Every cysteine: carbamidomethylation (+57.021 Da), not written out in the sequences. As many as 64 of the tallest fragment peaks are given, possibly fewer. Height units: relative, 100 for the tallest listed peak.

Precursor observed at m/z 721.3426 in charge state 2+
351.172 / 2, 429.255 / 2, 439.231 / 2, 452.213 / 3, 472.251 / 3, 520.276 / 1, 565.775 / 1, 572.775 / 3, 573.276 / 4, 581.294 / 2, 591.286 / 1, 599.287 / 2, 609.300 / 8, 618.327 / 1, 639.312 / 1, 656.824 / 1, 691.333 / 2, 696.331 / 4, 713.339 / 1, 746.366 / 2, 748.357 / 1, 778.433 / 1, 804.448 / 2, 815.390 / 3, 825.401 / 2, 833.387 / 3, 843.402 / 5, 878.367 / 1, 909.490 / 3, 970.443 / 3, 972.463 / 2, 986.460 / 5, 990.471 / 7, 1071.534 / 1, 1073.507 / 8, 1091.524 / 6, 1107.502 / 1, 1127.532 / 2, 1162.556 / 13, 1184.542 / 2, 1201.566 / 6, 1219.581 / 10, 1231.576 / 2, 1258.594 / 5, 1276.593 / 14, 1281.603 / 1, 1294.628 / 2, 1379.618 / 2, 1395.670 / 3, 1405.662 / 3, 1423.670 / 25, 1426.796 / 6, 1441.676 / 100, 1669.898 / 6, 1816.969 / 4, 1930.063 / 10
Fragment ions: 351.17 = y_4, 452.21 = y_5 +T, 599.29 = y_6 +F, 833.39 = y_8 +SF, 970.44 = y_9 +H, 1184.54 = y_11 +DV, 656.82 = y_12 2+ +K, 609.30 = b_5, 696.33 = b_6 +S, 843.40 = b_7 +F, 990.47 = b_8 +F, 1091.52 = b_9 +T, 1162.56 = b_10 +A, 1219.58 = b_11 +G, 1276.59 = b_12 +G, 1294.63 = y_12-H2O, 591.29 = b_5-H2O, 825.40 = b_7-H2O, 972.46 = b_8-H2O, 1073.51 = b_9-H2O, 572.78 = b_10-H2O 2+, 573.28 = b_10-NH3 2+, 1201.57 = b_11-H2O, 1258.59 = b_12-H2O, 1441.68 = precursor
Peptide matches: {"EKDVHSFFTAGGF": 0.99}
Calculated mass: 1440.6674 Da | Mass error: +2.3 ppm | Intensity explained: 68% | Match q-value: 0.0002 | Termini: one end was not made by the enzyme | Residues the ladder does not order: D3-V4

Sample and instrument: The sample was obtained from Phytophthora nicotianae. Peptides were generated by digestion with trypsin. Measurements were performed with timsTOF Pro as the instrument.